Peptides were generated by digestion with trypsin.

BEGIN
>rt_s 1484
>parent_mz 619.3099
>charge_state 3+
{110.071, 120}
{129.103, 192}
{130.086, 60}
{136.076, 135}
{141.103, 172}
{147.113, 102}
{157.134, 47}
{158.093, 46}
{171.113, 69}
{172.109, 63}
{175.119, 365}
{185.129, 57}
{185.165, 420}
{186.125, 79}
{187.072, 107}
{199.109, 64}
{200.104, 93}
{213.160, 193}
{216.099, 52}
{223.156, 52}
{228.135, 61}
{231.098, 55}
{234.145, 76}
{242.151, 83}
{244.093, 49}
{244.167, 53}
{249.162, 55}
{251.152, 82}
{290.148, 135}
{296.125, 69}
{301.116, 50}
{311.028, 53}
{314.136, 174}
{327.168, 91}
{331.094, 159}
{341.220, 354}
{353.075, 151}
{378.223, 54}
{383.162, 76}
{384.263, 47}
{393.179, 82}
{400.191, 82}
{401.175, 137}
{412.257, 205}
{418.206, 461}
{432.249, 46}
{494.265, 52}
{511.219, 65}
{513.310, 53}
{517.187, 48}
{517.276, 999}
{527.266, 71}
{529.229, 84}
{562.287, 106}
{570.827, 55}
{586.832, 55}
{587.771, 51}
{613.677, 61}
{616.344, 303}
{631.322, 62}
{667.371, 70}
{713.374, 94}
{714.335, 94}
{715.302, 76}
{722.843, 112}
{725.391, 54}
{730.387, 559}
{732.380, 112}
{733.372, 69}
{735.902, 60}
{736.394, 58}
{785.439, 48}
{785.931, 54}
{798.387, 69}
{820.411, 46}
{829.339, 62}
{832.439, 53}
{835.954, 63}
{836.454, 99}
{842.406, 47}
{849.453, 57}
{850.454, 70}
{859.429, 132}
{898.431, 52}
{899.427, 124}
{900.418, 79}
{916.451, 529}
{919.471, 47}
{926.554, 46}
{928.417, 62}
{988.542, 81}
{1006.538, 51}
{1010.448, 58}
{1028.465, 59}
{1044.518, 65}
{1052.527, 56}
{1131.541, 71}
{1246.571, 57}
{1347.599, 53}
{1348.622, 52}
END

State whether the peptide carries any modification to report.
No reportable modification.

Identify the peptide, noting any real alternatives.
LVQAPTDSQGENVVQDR
Probability: 99%
Not ruled out: none

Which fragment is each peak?
y1-17 = 158.09, int PT-28 = 171.11, int QA-28 = 172.11, y1 = 175.12, a2 = 185.17, int GE = 187.07, int PT = 199.11, int QA = 200.10, b2 = 213.16, int SQ = 216.10, int VQ = 228.14, int EN = 244.09, y2 = 290.15, int PTD-18 = 296.13, int GEN = 301.12, int PTD = 314.14, b3 = 341.22, a4 = 384.26, b4 = 412.26, y3 = 418.21, y4 = 517.28, int PTDSQ = 529.23, y5 = 616.34, y13^2 = 722.84, b7 = 725.39, y6 = 730.39, y7-17 = 842.41, y7 = 859.43, y8-17 = 899.43, y8 = 916.45, y9 = 1044.52, y10 = 1131.54, y11 = 1246.57

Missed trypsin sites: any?
No.

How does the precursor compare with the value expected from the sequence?
By calculation the m/z is 619.3097, which means an error of +0.4 ppm.

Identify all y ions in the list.
y1, y2, y3, y4, y5, y6, y7, y8, y9, y10, y11 and y13.